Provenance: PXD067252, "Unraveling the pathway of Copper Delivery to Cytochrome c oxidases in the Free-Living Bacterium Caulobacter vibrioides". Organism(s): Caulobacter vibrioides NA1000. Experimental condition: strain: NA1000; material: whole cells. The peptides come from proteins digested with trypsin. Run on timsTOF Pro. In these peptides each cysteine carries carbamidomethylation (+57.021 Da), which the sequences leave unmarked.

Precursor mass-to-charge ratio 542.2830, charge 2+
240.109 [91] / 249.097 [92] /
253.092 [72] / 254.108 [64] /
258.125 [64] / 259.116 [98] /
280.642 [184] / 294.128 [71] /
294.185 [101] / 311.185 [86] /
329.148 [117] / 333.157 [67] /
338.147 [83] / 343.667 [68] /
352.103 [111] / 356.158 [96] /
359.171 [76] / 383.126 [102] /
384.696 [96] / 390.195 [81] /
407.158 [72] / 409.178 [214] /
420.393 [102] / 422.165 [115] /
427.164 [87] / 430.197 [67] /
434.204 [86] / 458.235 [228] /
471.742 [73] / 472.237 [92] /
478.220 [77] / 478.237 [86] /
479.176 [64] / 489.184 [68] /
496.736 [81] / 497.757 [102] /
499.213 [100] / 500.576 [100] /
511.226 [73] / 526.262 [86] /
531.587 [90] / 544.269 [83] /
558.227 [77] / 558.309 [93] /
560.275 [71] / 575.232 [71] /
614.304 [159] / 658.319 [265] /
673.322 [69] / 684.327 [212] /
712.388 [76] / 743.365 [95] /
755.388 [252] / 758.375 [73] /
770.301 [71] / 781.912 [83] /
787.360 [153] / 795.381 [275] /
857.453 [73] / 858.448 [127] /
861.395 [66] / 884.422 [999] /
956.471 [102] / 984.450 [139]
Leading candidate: KAPNFVAEHA - very strong, 99%
Mods: none
Elemental formula: C49H74N14O14
Calculated mass: 1082.5509 Da
Share of listed intensity explained: 33%
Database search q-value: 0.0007
From protein: Arginine--tRNA ligase (argS, B8H4W0)
Neutral mass: 1082.551 Da
Termini: one end was not made by the enzyme
Residues whose order the peaks leave open: V6-A7
Labelled peaks: {"338.147": "y3-H2O", "356.158": "y3", "359.171": "int PNF", "409.178": "y4-H2O", "434.204": "y8-NH3++", "478.237": "y9++", "497.757": "b9++", "526.262": "y5", "558.309": "b5", "658.319": "int PNFVAE", "673.322": "y6", "787.360": "y7", "857.453": "b8", "884.422": "y8"}